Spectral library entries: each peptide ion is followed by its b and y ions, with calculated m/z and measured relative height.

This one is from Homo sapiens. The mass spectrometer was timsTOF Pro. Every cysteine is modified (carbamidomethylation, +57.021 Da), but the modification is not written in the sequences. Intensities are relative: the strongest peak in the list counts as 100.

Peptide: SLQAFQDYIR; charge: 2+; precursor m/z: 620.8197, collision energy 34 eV
288.20 22 y2
329.18 73 b3
400.22 37 b4
451.27 22 y3
566.29 40 y4
694.35 100 y5
841.42 38 y6
912.46 33 y7
1040.52 29 y8

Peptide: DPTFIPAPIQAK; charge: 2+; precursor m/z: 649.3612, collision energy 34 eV
314.13 50 b3
346.21 100 y3
459.29 76 y4
461.20 55 b4
556.35 43 y5
574.29 78 b5
627.38 34 y6
724.44 81 y7
742.38 4 b7
837.52 25 y8
984.59 41 y9
1085.64 20 y10

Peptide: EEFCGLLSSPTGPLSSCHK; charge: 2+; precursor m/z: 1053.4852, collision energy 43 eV
566.19 88 b4
623.21 65 b5
736.30 95 b6
828.40 71 y7
849.38 50 b7
885.42 100 y8
936.41 21 b8
986.47 40 y9
1023.45 48 b9
1083.53 52 y10
1170.56 39 y11
1257.59 45 y12
1370.67 45 y13

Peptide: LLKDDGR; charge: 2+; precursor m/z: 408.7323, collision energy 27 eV
232.14 100 y2
347.17 64 y3
462.19 42 y4
585.32 56 b5
590.29 36 y5
703.37 41 y6

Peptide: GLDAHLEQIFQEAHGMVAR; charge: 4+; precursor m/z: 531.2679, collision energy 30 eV
345.22 26 y3
476.26 60 y4
533.29 45 y5
573.28 100 y10 2+
670.35 36 y6
736.36 5 b7
741.38 42 y7
795.39 19 b14 2+
864.42 17 b8
870.43 23 y8
976.48 28 y17 2+

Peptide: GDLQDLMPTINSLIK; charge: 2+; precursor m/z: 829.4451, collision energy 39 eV
414.20 21 b4
460.31 17 y4
529.23 34 b5
574.36 8 y5
642.31 19 b6
687.44 7 y6
773.35 24 b7
788.49 16 y7
885.54 100 y8
1016.58 16 y9
1129.66 10 y10
1244.69 13 y11
1372.75 22 y12

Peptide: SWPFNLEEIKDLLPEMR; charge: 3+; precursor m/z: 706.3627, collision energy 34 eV
274.12 10 b2
306.16 5 y2
532.25 41 y4
557.82 16 y9 2+
622.34 16 y10 2+
645.34 29 y5
686.86 14 y11 2+
743.40 12 y12 2+
758.42 11 y6
800.42 21 y13 2+
873.45 10 y7
873.96 8 y14 2+
922.48 100 y15 2+
1001.54 13 y8
1003.45 6 b8
1114.63 15 y9
1243.67 9 y10
1244.63 5 b10
1372.71 1 y11

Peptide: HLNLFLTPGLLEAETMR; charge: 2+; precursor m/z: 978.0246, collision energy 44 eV
365.19 93 b3
407.21 59 y3
478.28 23 b4
536.25 40 y4
607.29 44 y5
625.35 45 b5
738.43 100 b6
839.48 36 b7
849.41 31 y7
962.50 48 y8
1019.52 36 y9
1116.57 34 y10
1217.62 24 y11
1330.70 27 y12
1477.77 54 y13

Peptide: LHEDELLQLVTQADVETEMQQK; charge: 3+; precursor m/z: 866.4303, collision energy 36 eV
380.19 100 b3
546.29 75 b9 2+
595.82 66 b10 2+
646.35 62 b11 2+
737.35 50 b6
753.86 95 y13 2+
764.36 40 y6
803.41 76 b14 2+
893.40 66 y7
978.49 30 b8
1091.57 41 b9
1107.50 34 y9
1178.54 56 y10
1190.64 74 b10
1306.59 21 y11
1407.64 68 y12
1619.79 7 y14

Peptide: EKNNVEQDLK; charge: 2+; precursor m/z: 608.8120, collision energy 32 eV
372.19 48 b3
486.23 77 b4
503.28 98 y4
632.33 63 y5
731.39 55 y6
957.43 53 b8
959.48 100 y8

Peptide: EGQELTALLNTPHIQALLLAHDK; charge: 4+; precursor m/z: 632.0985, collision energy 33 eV
315.13 30 b3
399.20 100 y3
470.24 43 y4
583.32 49 y5
629.87 79 y11 2+
658.30 55 b6
678.39 58 y12 2+
696.40 62 y6
728.92 97 y13 2+
729.34 59 b7
785.94 98 y14 2+
809.49 35 y7
842.43 25 b8
842.48 53 y15 2+
880.53 32 y8
899.02 56 y16 2+
1008.58 57 y9
1121.67 63 y10
1355.78 69 y12

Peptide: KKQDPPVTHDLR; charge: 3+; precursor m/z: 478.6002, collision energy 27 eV
270.65 92 y4 2+
288.20 100 y2
347.70 79 b6 2+
385.26 68 b3
403.23 96 y3
419.23 83 y7 2+
467.76 78 y8 2+
500.28 50 b4
525.27 62 y9 2+
540.29 50 y4
597.34 77 b5
641.34 96 y5
653.35 96 y11 2+
740.40 49 y6
793.46 65 b7
837.46 53 y7
934.51 33 y8